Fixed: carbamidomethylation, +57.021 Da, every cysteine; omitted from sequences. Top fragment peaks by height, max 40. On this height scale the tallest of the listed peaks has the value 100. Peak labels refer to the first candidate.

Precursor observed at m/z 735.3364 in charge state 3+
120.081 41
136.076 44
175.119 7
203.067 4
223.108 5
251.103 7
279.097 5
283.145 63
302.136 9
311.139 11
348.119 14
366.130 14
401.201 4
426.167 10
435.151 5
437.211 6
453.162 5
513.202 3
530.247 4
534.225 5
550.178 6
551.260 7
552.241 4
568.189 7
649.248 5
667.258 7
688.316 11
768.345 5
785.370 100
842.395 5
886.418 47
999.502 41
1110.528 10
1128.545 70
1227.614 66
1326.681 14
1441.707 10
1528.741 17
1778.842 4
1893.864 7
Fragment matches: 785.370 (y6), 1128.545 (y9), 1227.614 (y10), 283.145 (a2), 886.418 (y7), 136.076 (Y immonium), 120.081 (F immonium), 999.502 (y8), 1528.741 (y13), 348.119 (internal YDS-H2O), 1326.681 (y11), 366.130 (internal YDS), 311.139 (b2), 688.316 (y5), 426.167 (b3), 1441.707 (y12), 1110.528 (y9-H2O), 302.136 (internal SDV), 175.119 (y1), 251.103 (internal SY), 1893.864 (y16), 551.260 (y4), 437.211 (y3), 768.345 (y6-NH3), 279.097 (internal YD), 453.162 (internal DSYS), 223.108 (internal SY-CO), 203.067 (internal DS), 401.201 (internal SDVV), 1778.842 (y15), 513.202 (b4)
Interpretation: FYDSYSDVVELTPHNFDR
Estimated confidence: firm, 99%
Monoisotopic mass: 2202.9858 Da
Protein match: protein disulfide-isomerase (LOC113496778, A0A7E5VUT9)
Residues: 20-37
Taxon: Trichoplusia ni
Measured neutral mass: 2202.987 Da
Termini: one end was not made by the enzyme

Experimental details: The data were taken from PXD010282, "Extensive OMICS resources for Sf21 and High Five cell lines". The study's record names Spodoptera frugiperda and Trichoplusia ni. Digestion: trypsin. Note that fragments of known charge are reported as if singly charged.